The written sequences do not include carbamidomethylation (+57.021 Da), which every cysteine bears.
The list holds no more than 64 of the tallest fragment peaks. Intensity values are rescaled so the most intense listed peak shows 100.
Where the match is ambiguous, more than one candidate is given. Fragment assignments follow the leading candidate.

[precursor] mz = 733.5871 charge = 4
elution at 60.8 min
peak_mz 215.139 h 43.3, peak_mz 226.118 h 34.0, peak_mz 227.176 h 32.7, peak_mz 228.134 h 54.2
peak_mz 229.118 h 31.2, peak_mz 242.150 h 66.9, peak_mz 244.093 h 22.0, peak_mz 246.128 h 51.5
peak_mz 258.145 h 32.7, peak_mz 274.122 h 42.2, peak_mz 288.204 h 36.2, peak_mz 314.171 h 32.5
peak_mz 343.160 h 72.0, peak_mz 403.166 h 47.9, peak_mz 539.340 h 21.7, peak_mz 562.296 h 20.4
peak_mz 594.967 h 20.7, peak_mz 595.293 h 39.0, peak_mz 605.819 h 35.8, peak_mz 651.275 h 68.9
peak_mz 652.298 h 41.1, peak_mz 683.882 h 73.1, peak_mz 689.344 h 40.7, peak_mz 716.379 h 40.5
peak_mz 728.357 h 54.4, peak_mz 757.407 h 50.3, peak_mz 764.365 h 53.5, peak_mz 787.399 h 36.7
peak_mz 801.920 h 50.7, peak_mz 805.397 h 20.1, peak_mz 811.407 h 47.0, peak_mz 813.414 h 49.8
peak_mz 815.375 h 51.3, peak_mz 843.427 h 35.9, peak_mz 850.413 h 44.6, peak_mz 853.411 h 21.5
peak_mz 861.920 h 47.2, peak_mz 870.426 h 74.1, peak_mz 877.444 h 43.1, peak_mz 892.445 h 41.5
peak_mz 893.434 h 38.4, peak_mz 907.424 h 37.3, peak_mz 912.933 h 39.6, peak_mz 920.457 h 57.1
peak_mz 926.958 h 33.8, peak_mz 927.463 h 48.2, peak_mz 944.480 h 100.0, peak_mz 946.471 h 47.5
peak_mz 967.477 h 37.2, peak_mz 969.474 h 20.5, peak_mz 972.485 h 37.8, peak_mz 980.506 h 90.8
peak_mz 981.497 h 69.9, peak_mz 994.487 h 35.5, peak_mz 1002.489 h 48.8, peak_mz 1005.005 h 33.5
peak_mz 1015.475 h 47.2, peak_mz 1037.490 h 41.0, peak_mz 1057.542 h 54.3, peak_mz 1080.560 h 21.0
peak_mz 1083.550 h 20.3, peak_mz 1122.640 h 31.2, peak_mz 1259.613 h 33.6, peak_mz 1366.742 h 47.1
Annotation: y9+ 1057.542, y12+ +PVI 1366.742, y12++ 683.882, y15++ +DGM[Oxidation] 843.427, y16+++ +P 594.967, y17++ +G 920.457, b2+ +CI 274.122, b3+ +E 403.166, y8-NH3+ 877.444, y18-NH3++ 969.474, a2+ 246.128
Putative peptide: CIELDCWDGPDGM[Oxidation]PVIYHGHTLTTK (0.90)
Calculated monoisotopic mass: 2930.3037 Da
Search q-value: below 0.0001
Observed mass: 2930.319 Da
Residues whose order the peaks leave open: C1-I2, L4-D8, D11-M13, P14-I16, Y17-K25

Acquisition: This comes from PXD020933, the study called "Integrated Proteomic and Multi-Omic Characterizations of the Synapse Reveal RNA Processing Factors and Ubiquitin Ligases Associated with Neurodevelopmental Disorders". Species in the dataset: Homo sapiens and Mus musculus. Proteolysis: trypsin. The mass spectrometer used was Q Exactive, with HCD as the fragmentation method.